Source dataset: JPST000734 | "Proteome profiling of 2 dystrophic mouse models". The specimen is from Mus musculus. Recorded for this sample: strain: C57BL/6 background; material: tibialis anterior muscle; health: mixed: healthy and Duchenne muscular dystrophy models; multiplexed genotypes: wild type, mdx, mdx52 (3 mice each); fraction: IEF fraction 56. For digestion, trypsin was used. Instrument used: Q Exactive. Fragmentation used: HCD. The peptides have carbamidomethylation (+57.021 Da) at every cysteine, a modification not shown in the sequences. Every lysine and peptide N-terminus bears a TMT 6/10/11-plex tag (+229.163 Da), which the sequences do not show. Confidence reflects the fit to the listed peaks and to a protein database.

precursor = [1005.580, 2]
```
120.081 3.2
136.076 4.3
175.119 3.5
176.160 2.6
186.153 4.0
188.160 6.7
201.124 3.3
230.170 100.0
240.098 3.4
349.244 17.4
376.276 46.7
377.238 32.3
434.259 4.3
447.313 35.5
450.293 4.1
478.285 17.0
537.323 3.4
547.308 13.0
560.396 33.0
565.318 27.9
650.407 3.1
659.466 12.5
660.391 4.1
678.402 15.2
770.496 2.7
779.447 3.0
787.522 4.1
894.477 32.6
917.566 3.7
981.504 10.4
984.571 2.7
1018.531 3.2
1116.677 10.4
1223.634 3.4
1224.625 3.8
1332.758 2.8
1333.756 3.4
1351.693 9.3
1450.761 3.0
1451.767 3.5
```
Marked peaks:
120.08 → imm(F)
201.12 → int(SI)
230.17 → cleaved tag
349.24 → a1+
376.28 → y1+
377.24 → b1+
447.31 → y2+
450.29 → a2+
478.29 → b2+
537.32 → a3+
547.31 → b3-H2O+
560.40 → y3+
565.32 → b3+
650.41 → a4+
659.47 → y4+
660.39 → b4-H2O+
678.40 → b4+
770.50 → y5-NH3+
779.45 → b5+
787.52 → y5+
894.48 → b6+
981.50 → b7+
1116.68 → y8+
1223.63 → b9+
1332.76 → y10+
1333.76 → y10+ isotope
1351.69 → b10+
1450.76 → b11+
1451.77 → b11+ isotope
First choice: FTSITDSLEQVLAK
Match confidence: 99%
Chemical formula: C85[13C]8H154N18[15N]2O28
Calculated monoisotopic mass: 2009.1451 Da
Intensity explained: 92%
Backbone bonds with an ion: 12 of 13
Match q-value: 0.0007
Protein match: Nebulin (Neb, A0A571BF58)
Location: 3666-3679